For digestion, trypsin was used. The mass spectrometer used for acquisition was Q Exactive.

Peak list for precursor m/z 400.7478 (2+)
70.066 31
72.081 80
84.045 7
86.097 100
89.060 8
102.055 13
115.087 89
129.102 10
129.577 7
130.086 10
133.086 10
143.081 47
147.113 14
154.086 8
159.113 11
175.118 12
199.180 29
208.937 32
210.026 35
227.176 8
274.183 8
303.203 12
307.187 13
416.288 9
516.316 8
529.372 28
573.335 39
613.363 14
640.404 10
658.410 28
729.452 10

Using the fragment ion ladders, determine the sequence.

The precursor's neutral mass is 799.481 Da, given m/z 400.7478 and charge 2+.

y series, C-terminal end first, starting from the mass of water plus a proton (19.018):
y1 147.113: +128.095 = K
y? 303.203: +156.090 = tentatively R, or G + V, order unknown
y? 416.288: +113.085 = L/I
y? 529.372: +113.084 = L/I
y? 658.410: +129.038 = E
y? 729.452: +71.042 = A
Delta (MH+ - last y): 71.04 = A

From these steps alone: AAELL<156.090>K. Mass does not tell L from I, so L stands for either.

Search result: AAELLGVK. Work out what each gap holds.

156.090: GV, 156.090 by calculation
Calculated mass 799.480 Da; observed 799.481 Da.

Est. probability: 0.99
Interpreted peaks: immonium V 72.081 | immonium E-H2O 84.045 | immonium L/I 86.097 | immonium E 102.055 | a2 115.087 | y1-H2O 129.102 | y1-NH3 130.086 | b2 143.081 | y1 147.113 | internal LL-CO 199.180 | internal LL 227.176 | y3 303.203 | y4 416.288 | y5 529.372 | y6-H2O 640.404 | y6 658.410 | y7 729.452